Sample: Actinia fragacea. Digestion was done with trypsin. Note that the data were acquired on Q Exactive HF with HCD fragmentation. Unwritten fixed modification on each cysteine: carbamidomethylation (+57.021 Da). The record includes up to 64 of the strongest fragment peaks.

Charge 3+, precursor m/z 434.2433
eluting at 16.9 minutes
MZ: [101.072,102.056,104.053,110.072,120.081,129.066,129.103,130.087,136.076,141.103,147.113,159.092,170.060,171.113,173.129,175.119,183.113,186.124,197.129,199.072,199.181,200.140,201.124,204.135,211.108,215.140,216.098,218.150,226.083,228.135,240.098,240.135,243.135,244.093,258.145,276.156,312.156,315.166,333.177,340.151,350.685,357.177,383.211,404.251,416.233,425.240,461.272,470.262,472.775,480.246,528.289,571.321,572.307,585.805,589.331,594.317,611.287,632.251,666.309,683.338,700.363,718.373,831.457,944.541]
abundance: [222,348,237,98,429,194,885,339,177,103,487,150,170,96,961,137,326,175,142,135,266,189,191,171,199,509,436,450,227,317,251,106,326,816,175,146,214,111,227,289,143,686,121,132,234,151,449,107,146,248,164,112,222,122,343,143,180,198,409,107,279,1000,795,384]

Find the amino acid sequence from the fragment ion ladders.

The precursor ion (m/z 434.2433, charge 3+) has a neutral mass of 1299.708 Da.

Starting from water plus a proton (19.018), the y series reads from the C-terminus:
y1 147.113: +128.095 = K
y2 276.156: +129.043 = E
y3 404.251: +128.095 = K
y4 461.272: +57.021 = G
y5 589.331: +128.059 = Q
y6 718.373: +129.042 = E
y7 831.457: +113.084 = L/I
y8 944.541: +113.084 = L/I
The last y ion falls 356.17 short of MH+, which corresponds to a gap that this step does not resolve

b ladder, starting at 1.007 for a proton, read from the N-terminus:
b2 228.135: +227.128 = a gap that may be A + R, or L/I + N, or Q + V (this step gives no order)
b3 357.177: +129.042 = E
b4 470.262: +113.085 = L/I

The steps fix <gap 227.128>ELLEQGKEK, where a mass stands for residues that they leave open. L stands for leucine or isoleucine, which have the same mass.

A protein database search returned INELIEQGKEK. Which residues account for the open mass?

227.128 Da is IN, whose residues add up to 227.127.
The peptide's calculated mass is 1299.703 Da.

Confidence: 99%
Peak identities: Imm-Q at 101.072; Imm-E at 102.056; y1-H2O at 129.103; y1-NH3 at 130.087; y1 at 147.113; GK internal at 186.124; a2 at 200.140; b2-NH3 at 211.108; EL-CO internal at 215.140; NE-CO internal at 216.098; NE-H2O internal at 226.083; b2 at 228.135; EL internal at 243.135; NE internal at 244.093; y2-H2O at 258.145; y2 at 276.156; GKE internal at 315.166; b3-NH3 at 340.151; y6-H2O++ at 350.685; b3 at 357.177; y3 at 404.251; y7++ at 416.233; y4 at 461.272; b4 at 470.262; y8++ at 472.775; y9-H2O++ at 528.289; y5-H2O at 571.321; y5-NH3 at 572.307; y10-NH3++ at 585.805; y5 at 589.331; y10++ at 594.317; y6-H2O at 700.363; y6 at 718.373; y7 at 831.457; y8 at 944.541